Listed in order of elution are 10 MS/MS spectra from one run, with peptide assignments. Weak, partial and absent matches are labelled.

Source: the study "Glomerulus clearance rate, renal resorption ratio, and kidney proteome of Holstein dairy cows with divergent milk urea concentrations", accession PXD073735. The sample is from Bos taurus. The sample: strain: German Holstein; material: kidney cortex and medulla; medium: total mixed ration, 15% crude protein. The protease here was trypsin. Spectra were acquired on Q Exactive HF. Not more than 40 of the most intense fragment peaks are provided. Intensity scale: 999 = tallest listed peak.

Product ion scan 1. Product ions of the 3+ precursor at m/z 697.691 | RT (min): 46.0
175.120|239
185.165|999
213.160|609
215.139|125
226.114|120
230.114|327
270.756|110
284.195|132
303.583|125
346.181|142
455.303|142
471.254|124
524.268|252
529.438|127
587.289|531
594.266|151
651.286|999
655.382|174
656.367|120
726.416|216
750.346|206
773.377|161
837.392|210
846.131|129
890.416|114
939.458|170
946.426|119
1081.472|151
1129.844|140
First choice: IVAN[+0.9840]GKGILAADESVGTM[+15.9949]GNR isolated at M+1
Match probability: 90%
From protein: Fructose-bisphosphate aldolase B (ALDOB, Q3T0S5)
Organism: Bos taurus
Measured neutral mass: 2090.051 Da (M+1 peak)
Peak identities:
175.120  y1
185.165  a2
213.160  b2
284.195  b3
346.181  y3
587.289  y6-CH4SO
594.266  y5
651.286  y6
750.346  y7
837.392  y8
939.458  y19 2+
1081.472  y10

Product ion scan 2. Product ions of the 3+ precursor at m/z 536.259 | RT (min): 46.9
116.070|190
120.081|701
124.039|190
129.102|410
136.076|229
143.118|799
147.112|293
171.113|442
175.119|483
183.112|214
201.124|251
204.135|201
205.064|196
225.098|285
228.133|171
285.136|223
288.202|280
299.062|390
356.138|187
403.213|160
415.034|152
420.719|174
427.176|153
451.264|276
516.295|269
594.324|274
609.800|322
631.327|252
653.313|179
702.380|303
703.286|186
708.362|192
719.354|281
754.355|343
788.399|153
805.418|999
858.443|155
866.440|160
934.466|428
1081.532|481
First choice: VAMSHFEPNE[+14.0157]YIR
Match probability: 90%
From protein: Aconitate hydratase, mitochondrial (ACO2, P20004)
Organism: Bos taurus
Measured neutral mass: 1605.755 Da
Peak identities:
120.081  immonium F
136.076  immonium Y
143.118  a2
171.113  b2
175.119  y1
225.098  internal SH
285.136  internal HF
288.202  y2
356.138  internal MSH
403.213  y6 2+
427.176  internal AMSH
451.264  y3
594.324  y4
609.800  y9 2+
653.313  y10 2+
708.362  y5
754.355  y12 2+
788.399  y6-NH3
805.418  y6
934.466  y7
1081.532  y8

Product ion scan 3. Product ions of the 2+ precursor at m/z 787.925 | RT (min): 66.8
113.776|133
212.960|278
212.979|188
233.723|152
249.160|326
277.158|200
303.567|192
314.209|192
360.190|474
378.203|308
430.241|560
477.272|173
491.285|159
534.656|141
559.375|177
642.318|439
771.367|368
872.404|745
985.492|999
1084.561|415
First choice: no peptide assigned
Measured neutral mass: 1573.835 Da

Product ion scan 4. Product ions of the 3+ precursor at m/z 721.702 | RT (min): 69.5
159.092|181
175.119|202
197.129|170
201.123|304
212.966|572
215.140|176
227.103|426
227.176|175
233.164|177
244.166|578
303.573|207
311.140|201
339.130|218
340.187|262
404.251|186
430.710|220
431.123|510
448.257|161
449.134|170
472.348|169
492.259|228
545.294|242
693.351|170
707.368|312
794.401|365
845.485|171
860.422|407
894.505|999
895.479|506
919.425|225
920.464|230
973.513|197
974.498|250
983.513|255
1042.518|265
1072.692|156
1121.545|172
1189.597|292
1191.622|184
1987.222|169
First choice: SKTLDPM[+15.9949]AIFFTSGTTGFPK isolated at M+1
Match probability: 85%
From protein: Acyl-coenzyme A synthetase ACSM1, mitochondrial (ACSM1, Q9BEA2)
Organism: Bos taurus
Measured neutral mass: 2162.084 Da (M+1 peak)
Peak identities:
159.092  b3 2+
244.166  y2
430.710  b8 2+
448.257  y4
545.294  b5
707.368  y7
794.401  y8
860.422  b8
973.513  b9
1042.518  y10
1189.597  y11

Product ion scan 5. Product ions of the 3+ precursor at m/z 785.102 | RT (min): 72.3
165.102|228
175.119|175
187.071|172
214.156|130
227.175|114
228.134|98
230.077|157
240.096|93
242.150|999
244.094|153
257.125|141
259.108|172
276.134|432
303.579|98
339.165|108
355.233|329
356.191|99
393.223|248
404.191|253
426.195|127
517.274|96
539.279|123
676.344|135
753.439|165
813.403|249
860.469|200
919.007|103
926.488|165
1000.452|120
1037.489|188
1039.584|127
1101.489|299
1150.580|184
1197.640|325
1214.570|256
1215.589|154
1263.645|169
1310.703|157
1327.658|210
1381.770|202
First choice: FQQLVQQVALGTLLHC[+71.0371]QNLK isolated at M+1
Match probability: 90%
From protein: Elongation factor Ts, mitochondrial (TSFM, P43896)
Organism: Bos taurus
Measured neutral mass: 2352.284 Da (M+1 peak)
Peak identities:
242.150  internal ALG
259.108  b2-NH3
276.134  b2
356.191  internal VQQ
404.191  b3
517.274  b4
676.344  y5
813.403  y6
860.469  y15-NH3 2+
926.488  y7
1039.584  y8
1197.640  y10
1310.703  y11
1381.770  y12

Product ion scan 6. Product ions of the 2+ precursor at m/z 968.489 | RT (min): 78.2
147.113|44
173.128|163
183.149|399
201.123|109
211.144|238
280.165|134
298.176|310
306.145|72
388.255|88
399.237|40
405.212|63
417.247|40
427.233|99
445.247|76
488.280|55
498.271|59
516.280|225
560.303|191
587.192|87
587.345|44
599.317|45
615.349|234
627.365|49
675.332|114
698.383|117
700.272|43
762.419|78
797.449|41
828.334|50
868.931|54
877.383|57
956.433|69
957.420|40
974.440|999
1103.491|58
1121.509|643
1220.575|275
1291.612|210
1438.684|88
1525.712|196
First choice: TVPISFAVFPSDDGDLQK
Match probability: 99%
Measured neutral mass: 1934.963 Da
Peak identities:
147.113  y1
173.128  a2
183.149  internal PI-CO
201.123  b2
211.144  internal PI
280.165  b3-H2O
298.176  b3
306.145  internal SFA
388.255  y3
405.212  internal SFAV
445.247  internal PISF
516.280  internal PISFA
560.303  y5
587.192  internal PSDDGD
615.349  internal PISFAV
675.332  y6
698.383  b7-H2O
797.449  b8-H2O
877.383  y8
956.433  y9-H2O
957.420  y9-NH3
974.440  y9
1103.491  y10-H2O
1121.509  y10
1220.575  y11
1291.612  y12
1438.684  y13
1525.712  y14

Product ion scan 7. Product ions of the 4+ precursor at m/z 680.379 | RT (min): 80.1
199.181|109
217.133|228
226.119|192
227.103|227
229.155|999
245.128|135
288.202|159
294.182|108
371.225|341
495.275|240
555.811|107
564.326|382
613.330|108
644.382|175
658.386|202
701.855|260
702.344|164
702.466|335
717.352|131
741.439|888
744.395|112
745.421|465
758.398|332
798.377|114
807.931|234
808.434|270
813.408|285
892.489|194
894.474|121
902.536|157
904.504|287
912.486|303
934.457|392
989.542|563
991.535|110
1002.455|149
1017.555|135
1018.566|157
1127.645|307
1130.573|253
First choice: IKEWVDKYDPGALVIPFSGALELR isolated at M+2
Match probability: 90%
From protein: Obg-like ATPase 1 (OLA1, Q2HJ33)
Organism: Bos taurus
Measured neutral mass: 2717.487 Da (M+2 peak)
Peak identities:
226.119  internal PGA
288.202  y2
495.275  y9 2+
658.386  y6
701.855  b12 2+
745.421  y7
758.398  b13 2+
807.931  b14 2+
808.434  b14 2+ isotope
892.489  y8
989.542  y9

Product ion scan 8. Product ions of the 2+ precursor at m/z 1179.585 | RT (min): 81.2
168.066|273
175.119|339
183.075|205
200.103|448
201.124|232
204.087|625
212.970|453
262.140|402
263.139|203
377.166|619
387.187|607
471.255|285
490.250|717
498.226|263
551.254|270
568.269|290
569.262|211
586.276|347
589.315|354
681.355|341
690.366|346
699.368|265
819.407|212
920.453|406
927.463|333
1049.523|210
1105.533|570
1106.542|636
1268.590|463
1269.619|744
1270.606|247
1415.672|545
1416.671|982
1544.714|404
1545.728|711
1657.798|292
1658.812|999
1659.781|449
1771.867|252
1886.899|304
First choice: AQTGLDILEFYGQTETVIDDK isolated at M+2
Match probability: 99%
From protein: medium-chain acyl-CoA ligase (ACSM2A, A7MBE6)
Organism: Bos taurus
Measured neutral mass: 2357.155 Da (M+2 peak)
Peak identities:
183.075  b2-NH3
200.103  b2
201.124  internal TV
262.140  y2
377.166  y3
387.187  internal TGLD
471.255  b5
490.250  y4
568.269  b6-H2O
569.262  b6-NH3
586.276  b6
589.315  y5
681.355  b7-H2O
690.366  y6
699.368  b7
819.407  y7
920.453  y8
1105.533  y10
1106.542  y10 isotope
1268.590  y11
1415.672  y12
1416.671  y12 isotope
1544.714  y13
1545.728  y13 isotope
1657.798  y14
1658.812  y14 isotope

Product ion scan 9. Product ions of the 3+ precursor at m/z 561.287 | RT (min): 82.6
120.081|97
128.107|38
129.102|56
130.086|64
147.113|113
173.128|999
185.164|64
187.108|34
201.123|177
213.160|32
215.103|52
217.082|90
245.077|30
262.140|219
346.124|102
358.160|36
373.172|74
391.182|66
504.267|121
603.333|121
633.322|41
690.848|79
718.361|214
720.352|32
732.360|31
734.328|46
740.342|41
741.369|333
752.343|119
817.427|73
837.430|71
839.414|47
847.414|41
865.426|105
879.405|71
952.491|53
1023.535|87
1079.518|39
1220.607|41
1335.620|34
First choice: SLTDELALVDVLEDK and a sodium ion in place of a proton (+21.982 Da), position not fixed by the fragments
Match probability: 90%
Measured neutral mass: 1680.839 Da
Peak identities:
129.102  y1-H2O
130.086  y1-NH3
147.113  y1
173.128  a2
185.164  internal LV-CO
201.123  b2
213.160  internal LV
217.082  internal TD
245.077  internal DE
262.140  y2
346.124  internal TDE
358.160  internal DEL
373.172  y3-H2O
391.182  y3
504.267  y4
603.333  y5
690.848  y12 2+
732.360  y13-H2O 2+
740.342  y6
741.369  y13 2+
839.414  y7
952.491  y8
1023.535  y9
1079.518  b10

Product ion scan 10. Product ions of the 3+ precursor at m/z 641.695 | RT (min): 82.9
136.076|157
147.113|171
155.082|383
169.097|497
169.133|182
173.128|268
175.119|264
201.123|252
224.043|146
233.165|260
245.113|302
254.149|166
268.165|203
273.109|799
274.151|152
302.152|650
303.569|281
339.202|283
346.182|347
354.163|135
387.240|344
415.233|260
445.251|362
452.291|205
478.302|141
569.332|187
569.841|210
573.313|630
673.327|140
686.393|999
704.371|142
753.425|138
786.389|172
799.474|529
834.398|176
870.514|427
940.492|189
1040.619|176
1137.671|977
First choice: E[+14.0157]EVPGFIPGLAILQVGNR
Match probability: 45%
Other contenders: EE[+14.0157]VPGFIPGLAILQVGNR (45%)
From protein: C-1-tetrahydrofolate synthase, cytoplasmic (MTHFD1, A4FUD0)
Organism: Bos taurus
Measured neutral mass: 1922.063 Da
Peak identities (top candidate):
155.082  internal PG
175.119  y1
245.113  a2
254.149  internal VPG
268.165  internal IPG
273.109  b2
302.152  internal PGF
339.202  internal PGLA
346.182  y3
354.163  b3-H2O
415.233  internal PGFI
445.251  y4
569.332  y11 2+
573.313  y5
673.327  b6
686.393  y6
786.389  b7
799.474  y7
870.514  y8
940.492  b9
1040.619  y10
1137.671  y11